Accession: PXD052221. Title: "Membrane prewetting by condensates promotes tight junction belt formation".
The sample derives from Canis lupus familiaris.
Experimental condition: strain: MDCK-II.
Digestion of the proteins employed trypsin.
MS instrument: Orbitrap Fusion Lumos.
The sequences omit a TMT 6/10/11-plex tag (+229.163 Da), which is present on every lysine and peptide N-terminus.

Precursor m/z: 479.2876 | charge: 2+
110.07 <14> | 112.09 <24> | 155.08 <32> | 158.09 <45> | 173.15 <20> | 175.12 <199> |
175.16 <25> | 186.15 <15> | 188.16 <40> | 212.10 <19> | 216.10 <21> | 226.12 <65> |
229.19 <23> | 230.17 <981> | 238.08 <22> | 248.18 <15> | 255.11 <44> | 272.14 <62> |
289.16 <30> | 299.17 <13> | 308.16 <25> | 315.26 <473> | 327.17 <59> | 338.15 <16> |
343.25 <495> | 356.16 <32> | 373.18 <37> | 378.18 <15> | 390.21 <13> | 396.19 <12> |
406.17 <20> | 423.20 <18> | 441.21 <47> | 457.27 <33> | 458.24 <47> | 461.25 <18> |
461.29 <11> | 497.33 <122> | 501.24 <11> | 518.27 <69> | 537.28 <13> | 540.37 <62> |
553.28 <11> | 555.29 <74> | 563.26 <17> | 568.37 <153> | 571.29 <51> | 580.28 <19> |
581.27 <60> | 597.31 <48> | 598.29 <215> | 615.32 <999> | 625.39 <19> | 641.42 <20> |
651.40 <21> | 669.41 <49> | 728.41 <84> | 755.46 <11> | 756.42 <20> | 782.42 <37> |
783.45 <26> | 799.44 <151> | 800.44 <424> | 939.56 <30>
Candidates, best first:
#1 IPGATNR (confident, 99%)
Modifications: only the fixed ones
Chemical formula: C38[13C]4H73N12[15N]O12
Mass error: +0.0 ppm
Intensity explained: 75%
Cleavages seen: 6 of 6
From protein: Antithrombin-III (SERPINC1, P41361)
Measured neutral mass: 956.561 Da
Peak labels:
175.12 y1
289.16 y2
390.21 y3
461.25 y4
518.27 y5
615.32 y6
308.16 y6^2
343.25 b1
497.33 b3
568.37 b4
669.41 b5
783.45 b6
158.09 y1-NH3
272.14 y2-NH3
373.18 y3-NH3
501.24 y5-NH3
597.31 y6-H2O
598.29 y6-NH3
651.40 b5-H2O
315.26 a1
540.37 a4
641.42 a5
755.46 a6
155.08 int. PG
216.10 int. TN
226.12 int. PGA
327.17 int. PGAT
441.21 int. PGATN
112.09 imm(R-NH3)
230.17 intact tag